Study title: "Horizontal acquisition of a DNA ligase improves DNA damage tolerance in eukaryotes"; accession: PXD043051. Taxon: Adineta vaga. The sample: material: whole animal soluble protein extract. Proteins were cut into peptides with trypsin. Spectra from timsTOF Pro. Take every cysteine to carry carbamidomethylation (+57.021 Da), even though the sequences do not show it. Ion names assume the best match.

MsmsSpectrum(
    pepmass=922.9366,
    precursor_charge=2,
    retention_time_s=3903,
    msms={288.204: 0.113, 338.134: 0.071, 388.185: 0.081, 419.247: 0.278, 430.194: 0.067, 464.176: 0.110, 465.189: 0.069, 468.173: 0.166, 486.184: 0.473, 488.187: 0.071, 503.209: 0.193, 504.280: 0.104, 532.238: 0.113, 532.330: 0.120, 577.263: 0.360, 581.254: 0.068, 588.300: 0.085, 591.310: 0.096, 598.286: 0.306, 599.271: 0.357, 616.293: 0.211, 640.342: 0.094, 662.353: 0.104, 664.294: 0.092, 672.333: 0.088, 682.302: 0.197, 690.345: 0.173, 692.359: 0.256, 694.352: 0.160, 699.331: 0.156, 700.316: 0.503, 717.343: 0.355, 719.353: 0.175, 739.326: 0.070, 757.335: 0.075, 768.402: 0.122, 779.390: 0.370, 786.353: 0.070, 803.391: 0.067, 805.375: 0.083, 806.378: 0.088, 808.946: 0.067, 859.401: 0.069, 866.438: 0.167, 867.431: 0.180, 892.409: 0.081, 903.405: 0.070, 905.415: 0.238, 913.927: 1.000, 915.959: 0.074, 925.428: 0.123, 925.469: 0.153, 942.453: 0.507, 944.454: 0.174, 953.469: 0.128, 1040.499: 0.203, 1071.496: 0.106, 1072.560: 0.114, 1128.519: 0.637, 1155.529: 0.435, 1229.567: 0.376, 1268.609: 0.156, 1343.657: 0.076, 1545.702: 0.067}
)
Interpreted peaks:
y2 +IR	288.204
y3 +M	419.247
y4 +I	532.330
y5 +C	692.359
y6 +S	779.390
y7 +Y	942.453
y8 +E	1071.496
y9 +G	1128.519
y10 +T	1229.567
b4	388.185
b5 +D	503.209
b6 +L	616.293
b7 +T	717.343
b9 +GE	903.405
y7-NH3	925.428
b5-NH3	486.184
b6-H2O	598.286
b6-NH3	599.271
b7-H2O	699.331
b7-NH3	700.316
b8-NH3	757.335
a6	588.300
p-H2O(2+)	913.927
Ranked matches: {"QTASDLTGEYSCIMIR": "firm"}
PTMs: only the fixed ones | Precursor error: +7.7 ppm | Cleavages seen: 11 of 15 | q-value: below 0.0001 | Order not fixed by the main ion series: Q1-S4, I15-R16